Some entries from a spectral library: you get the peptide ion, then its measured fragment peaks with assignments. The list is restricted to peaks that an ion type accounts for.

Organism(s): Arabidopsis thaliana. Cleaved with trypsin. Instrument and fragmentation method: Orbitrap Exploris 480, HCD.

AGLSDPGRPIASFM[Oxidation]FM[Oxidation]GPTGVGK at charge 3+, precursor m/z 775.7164
peak 909.472 100 <y18-CH4SO^2+>,
peak 129.102 95 <y1-H2O>,
peak 120.081 78 <imm F>,
peak 204.134 69 <y2>,
peak 147.113 59 <y1>,
peak 941.474 58 <y18^2+>,
peak 615.350 52 <y7>,
peak 242.150 40 <b3>,
peak 130.086 34 <y1-NH3>,
peak 360.221 28 <y4>,
peak 762.374 24 <y8>,
peak 754.376 22 <b8>,
peak 311.175 21 <b4-H2O>,
peak 1042.499 21 <y20^2+>,
peak 129.066 19 <b2>,
peak 426.199 19 <b5-H2O>,
peak 329.180 17 <b4>,
peak 592.353 16 <PGRPIA internal>,
peak 186.123 14 <y2-H2O>,
peak 1056.480 14 <y10>,
peak 558.325 13 <y6>,
peak 891.444 13 <y9-H2O>,
peak 258.143 13 <GLS internal>,
peak 444.201 13 <b5>,
peak 240.132 12 <GLS-H2O internal>
Assignment confidence: 99%

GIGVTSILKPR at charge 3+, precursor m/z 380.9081
peak 143.118 100 <a2>,
peak 129.102 56 <GV-CO internal>,
peak 513.352 30 <y4>,
peak 814.505 22 <y7>,
peak 713.465 21 <y6>,
peak 407.762 19 <y7^2+>,
peak 175.118 17 <y1>,
peak 157.096 15 <GV internal>,
peak 626.434 14 <y5>,
peak 272.170 14 <y2>,
peak 400.264 13 <y3>,
peak 485.804 10 <y9^2+>,
peak 171.112 7 <b2>,
peak 357.235 7 <y6^2+>,
peak 457.293 5 <y8^2+>,
peak 313.720 4 <y5^2+>,
peak 201.122 4 <VT internal>
Assignment confidence: 99%

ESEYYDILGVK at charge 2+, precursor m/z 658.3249
peak 136.075 100 <imm Y>,
peak 129.102 56 <y1-H2O>,
peak 147.113 41 <y1>,
peak 807.462 31 <y7>,
peak 303.203 24 <y3>,
peak 644.399 22 <y6>,
peak 130.086 21 <y1-NH3>,
peak 189.087 19 <a2>,
peak 199.071 16 <b2-H2O>,
peak 970.525 14 <y8>,
peak 416.288 14 <y4>,
peak 217.082 14 <b2>,
peak 328.112 12 <b3-H2O>,
peak 529.367 10 <y5>,
peak 1099.562 7 <y9>,
peak 442.160 6 <YYD internal>,
peak 246.181 5 <y2>
Assignment confidence: 99%

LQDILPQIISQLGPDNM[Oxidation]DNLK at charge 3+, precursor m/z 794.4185
peak 1019.442 100 <y9>,
peak 339.203 65 <LPQ internal>,
peak 226.118 56 <PQ internal>,
peak 357.177 52 <b3>,
peak 955.449 52 <y9-CH4SO>,
peak 470.263 49 <b4>,
peak 481.716 44 <y8^2+>,
peak 921.544 40 <b8>,
peak 242.149 40 <b2>,
peak 962.424 38 <y8>,
peak 583.341 38 <b5>,
peak 129.102 36 <y1-H2O>,
peak 452.285 32 <ILPQ internal>,
peak 808.448 29 <b7>,
peak 442.263 27 <a4>,
peak 667.372 27 <PQIISQ internal>,
peak 1132.527 26 <y10>,
peak 510.222 22 <y9^2+>,
peak 750.344 20 <y6>,
peak 244.094 18 <QD internal>,
peak 489.263 17 <y4>,
peak 147.112 17 <y1>,
peak 201.123 17 <IS internal>,
peak 555.345 15 <a5>,
peak 1283.617 14 <y12-CH4SO>,
peak 893.544 13 <a8>,
peak 342.203 12 <DIL internal>,
peak 130.086 12 <y1-NH3>,
peak 198.124 12 <PQ-CO internal>,
peak 471.260 12 <y4-H2O>,
peak 1347.626 11 <y12>,
peak 374.241 11 <y3>,
peak 216.098 10 <SQ internal>,
peak 225.123 9 <b2-NH3>
Assignment confidence: 99%